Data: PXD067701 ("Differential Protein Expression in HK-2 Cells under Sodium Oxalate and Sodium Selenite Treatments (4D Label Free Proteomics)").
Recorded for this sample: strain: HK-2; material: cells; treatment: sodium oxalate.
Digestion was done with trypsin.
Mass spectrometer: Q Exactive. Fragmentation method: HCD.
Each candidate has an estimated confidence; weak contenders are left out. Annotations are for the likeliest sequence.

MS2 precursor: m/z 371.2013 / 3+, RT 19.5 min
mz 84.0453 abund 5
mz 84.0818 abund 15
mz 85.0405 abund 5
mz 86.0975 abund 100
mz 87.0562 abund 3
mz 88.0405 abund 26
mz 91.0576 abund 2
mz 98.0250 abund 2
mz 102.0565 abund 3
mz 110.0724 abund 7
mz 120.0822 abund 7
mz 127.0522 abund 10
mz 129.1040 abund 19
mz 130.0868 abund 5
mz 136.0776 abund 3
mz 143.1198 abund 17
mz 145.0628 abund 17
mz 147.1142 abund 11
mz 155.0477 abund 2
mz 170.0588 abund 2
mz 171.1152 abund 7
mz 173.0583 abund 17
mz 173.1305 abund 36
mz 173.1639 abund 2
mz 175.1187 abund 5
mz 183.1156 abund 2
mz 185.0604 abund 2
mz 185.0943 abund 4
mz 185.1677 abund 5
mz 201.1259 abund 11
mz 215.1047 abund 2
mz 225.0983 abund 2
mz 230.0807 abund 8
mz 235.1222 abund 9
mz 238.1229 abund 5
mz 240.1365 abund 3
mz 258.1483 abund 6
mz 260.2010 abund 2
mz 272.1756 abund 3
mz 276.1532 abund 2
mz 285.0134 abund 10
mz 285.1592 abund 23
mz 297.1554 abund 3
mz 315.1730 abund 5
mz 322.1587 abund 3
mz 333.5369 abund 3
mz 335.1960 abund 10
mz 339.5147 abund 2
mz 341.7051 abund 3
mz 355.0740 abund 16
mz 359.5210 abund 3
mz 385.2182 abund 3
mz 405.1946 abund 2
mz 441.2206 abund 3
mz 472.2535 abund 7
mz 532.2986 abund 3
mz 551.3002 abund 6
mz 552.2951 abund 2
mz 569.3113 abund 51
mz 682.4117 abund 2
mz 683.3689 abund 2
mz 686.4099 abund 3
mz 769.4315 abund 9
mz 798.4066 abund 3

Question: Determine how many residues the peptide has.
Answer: It contains 11 residues.

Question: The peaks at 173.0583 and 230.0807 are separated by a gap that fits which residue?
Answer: The gap is 57.0224, which matches glycine (G), residue mass 57.0215.

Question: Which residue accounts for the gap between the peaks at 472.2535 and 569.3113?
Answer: The difference is 97.0578, which corresponds to proline (P), residue mass 97.0528.

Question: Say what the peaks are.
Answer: 147.1142 (y_1 +K) | 335.1960 (y_3 +ST) | 472.2535 (y_4 +H) | 569.3113 (y_5 +P) | 285.1592 (y_5++) | 341.7051 (y_6++ +I) | 769.4315 (y_7 +S) | 385.2182 (y_7++) | 173.0583 (b_2 +DG) | 230.0807 (b_3 +G) | 129.1040 (y_1-H2O) | 130.0868 (y_1-NH3) | 551.3002 (y_5-H2O) | 276.1532 (y_5-H2O++) | 155.0477 (b_2-H2O) | 88.0405 (a_1) | 145.0628 (a_2) | 143.1198 (int. GL-CO) | 171.1152 (int. GL) | 173.1305 (int. LS-CO) | 183.1156 (int. LS-H2O) | 201.1259 (int. LS) | 235.1222 (int. PH) | 240.1365 (int. GLS-H2O) | 258.1483 (int. GLS) | 315.1730 (int. GGLS) | 84.0818 (imm. K-NH3) | 86.0975 (imm. L/I) | 110.0724 (imm. H)

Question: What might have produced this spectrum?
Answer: DGGLSIPHSTK, probability 0.99

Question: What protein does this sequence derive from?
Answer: Large ribosomal subunit protein uL18 (RPL5, P46777), residues 168 to 178.

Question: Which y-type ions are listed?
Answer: y1, y3, y4, y5, y6 and y7.

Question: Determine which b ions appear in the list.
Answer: b2 and b3.